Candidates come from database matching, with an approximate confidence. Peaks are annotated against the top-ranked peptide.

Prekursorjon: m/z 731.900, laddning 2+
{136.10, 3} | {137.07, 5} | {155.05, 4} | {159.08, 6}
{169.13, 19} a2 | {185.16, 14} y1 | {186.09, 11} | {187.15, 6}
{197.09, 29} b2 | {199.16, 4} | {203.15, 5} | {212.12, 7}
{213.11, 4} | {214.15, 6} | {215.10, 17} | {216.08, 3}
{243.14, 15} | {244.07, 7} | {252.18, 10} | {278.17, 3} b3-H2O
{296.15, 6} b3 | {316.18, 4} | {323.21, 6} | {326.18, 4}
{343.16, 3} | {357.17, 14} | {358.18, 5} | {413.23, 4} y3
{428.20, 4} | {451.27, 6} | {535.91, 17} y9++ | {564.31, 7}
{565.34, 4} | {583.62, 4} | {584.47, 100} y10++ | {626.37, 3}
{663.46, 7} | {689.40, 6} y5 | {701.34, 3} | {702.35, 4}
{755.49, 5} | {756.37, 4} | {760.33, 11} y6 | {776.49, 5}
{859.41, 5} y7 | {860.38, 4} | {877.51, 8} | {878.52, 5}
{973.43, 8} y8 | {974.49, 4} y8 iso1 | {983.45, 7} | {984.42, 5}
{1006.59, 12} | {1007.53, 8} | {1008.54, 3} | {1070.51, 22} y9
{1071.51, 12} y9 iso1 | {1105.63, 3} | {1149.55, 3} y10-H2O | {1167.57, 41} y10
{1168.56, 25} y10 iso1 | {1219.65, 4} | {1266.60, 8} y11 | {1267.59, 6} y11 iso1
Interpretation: VPVPPNVAFELDR[+10.0083] (0.99)
Mods: a heavy SILAC label on R13
Elemental formula: C61[13C]6H105N13[15N]4O19
Monoisotopic mass: 1461.7855 Da
Matched intensity: 56%
Backbone bonds with an ion: 9 of 12
Protein's organism: Homo sapiens
Precursor neutral mass: 1461.785 Da

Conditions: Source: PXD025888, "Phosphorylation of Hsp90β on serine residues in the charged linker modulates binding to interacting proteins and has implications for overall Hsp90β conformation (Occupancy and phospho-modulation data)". Species of origin: Homo sapiens. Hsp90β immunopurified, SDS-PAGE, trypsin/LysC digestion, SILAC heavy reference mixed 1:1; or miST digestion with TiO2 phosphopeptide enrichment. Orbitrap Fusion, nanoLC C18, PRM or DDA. What were the spectra measured on? Orbitrap Fusion. The fragment scans are low resolution (about ±0.5 m/z).